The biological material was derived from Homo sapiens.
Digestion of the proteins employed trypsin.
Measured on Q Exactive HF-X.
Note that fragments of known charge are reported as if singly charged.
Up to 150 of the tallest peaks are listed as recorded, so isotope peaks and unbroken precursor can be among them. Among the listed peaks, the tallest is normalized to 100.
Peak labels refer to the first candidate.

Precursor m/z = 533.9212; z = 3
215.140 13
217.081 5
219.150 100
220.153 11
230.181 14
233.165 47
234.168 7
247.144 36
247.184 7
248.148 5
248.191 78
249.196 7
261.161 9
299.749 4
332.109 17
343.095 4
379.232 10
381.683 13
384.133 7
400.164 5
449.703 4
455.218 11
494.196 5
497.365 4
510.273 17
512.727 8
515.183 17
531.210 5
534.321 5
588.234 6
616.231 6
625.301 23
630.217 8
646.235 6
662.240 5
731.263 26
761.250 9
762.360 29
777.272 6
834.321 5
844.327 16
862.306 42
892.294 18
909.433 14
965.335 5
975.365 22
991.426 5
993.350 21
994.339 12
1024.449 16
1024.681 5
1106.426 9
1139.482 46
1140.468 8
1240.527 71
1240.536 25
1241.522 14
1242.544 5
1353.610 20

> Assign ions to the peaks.
248.191 (y_2), 379.232 (y_3), 510.273 (y_4), 625.301 (y_5), 762.360 (y_6), 381.683 (y_6²⁺), 909.433 (y_7), 455.218 (y_7²⁺), 1024.449 (y_8), 512.727 (y_8²⁺), 1139.482 (y_9), 1240.527 (y_10), 1353.610 (y_11), 247.144 (b_2), 230.181 (y_2-H2O), 219.150 (a_2), 215.140 (int(IT)), 217.081 (int(TD)), 233.165 (int(FI-CO)), 261.161 (int(FI)), 332.109 (int(TDD)), 384.133 (int(HDM)), 400.164 (int(DFH)), 220.153 (a_2+i), 234.168 (int(FI-CO)+i), 248.148 (b_2+i), 249.196 (y_2+i), 1241.522 (y_10+i)

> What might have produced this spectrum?
VFITDDFHDMMPK(+4.03)
How sure: 99%
Alternative assignments: nothing close

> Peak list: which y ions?
y2, y3, y4, y5, y6, y7, y8, y9, y10 and y11.